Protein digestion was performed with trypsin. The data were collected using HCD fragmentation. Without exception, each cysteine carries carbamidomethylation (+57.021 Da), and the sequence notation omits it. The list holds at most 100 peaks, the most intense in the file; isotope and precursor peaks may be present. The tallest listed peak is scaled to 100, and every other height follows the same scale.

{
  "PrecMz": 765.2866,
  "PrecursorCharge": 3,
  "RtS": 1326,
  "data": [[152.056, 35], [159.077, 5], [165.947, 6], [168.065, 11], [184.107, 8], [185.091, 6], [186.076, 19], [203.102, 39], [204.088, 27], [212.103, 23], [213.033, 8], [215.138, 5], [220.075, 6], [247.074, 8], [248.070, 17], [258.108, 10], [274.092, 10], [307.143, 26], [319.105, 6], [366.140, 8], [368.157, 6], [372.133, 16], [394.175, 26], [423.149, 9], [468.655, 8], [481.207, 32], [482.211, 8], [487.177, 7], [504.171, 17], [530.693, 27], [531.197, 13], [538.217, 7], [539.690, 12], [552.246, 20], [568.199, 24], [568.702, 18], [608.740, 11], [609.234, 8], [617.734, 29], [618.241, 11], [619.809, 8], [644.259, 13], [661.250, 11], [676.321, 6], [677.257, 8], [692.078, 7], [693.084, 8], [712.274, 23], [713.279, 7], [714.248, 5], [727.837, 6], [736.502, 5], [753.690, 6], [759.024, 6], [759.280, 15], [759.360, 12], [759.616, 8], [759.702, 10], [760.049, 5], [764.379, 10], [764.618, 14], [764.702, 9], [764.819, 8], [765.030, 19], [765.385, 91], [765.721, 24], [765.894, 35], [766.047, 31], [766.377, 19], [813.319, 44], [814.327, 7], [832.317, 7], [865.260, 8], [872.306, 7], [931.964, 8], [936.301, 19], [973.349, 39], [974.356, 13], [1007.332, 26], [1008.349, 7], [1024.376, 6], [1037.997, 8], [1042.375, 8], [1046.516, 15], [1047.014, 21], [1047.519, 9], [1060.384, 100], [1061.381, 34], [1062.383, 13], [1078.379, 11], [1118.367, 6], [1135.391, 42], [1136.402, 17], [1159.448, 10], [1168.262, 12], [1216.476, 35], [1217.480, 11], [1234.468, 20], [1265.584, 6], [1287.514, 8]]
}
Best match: MDPNCSCAAAGVSCTCASSCK
Probability correct: 99%
Next best: n/a
PTMs: only the fixed ones
Molecular formula: C84H140N28O35S6
Matched intensity: 50%
Bonds covered: 14 of 20
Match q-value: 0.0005
Measured neutral mass: 2292.838 Da
Order not shown by the fragments: M1-D2, P3-C7, C20-K21
Ion assignments: {"307.14": "y(2)", "394.18": "y(3)", "481.21": "y(4)", "552.25": "y(5)", "712.27": "y(6)", "813.32": "y(7)", "973.35": "y(8)", "487.18": "y(8) 2+", "1060.38": "y(9)", "530.69": "y(9) 2+", "1159.45": "y(10)", "1216.48": "y(11)", "608.74": "y(11) 2+", "1287.51": "y(12)", "644.26": "y(12) 2+", "1024.38": "y(19) 2+", "247.07": "b(2)", "865.26": "b(7)", "936.30": "b(8)", "1007.33": "b(9)", "1078.38": "b(10)", "1135.39": "b(11)", "1234.47": "b(12)", "1042.38": "y(9)-H2O", "1118.37": "b(11)-NH3", "759.28": "parent-H2O 3+", "159.08": "int(AS)", "184.11": "int(PN-CO)", "212.10": "int(PN)", "220.08": "int(CS-CO)", "248.07": "int(CS)", "319.11": "int(SCA)", "372.13": "int(PNC)", "482.21": "y(4) isotope", "531.20": "y(9) 2+ isotope", "713.28": "y(6) isotope", "759.62": "parent-H2O 3+ isotope", "814.33": "y(7) isotope", "974.36": "y(8) isotope", "1061.38": "y(9) isotope", "1062.38": "y(9) 2nd isotope", "1136.40": "b(11) isotope", "1217.48": "y(11) isotope"}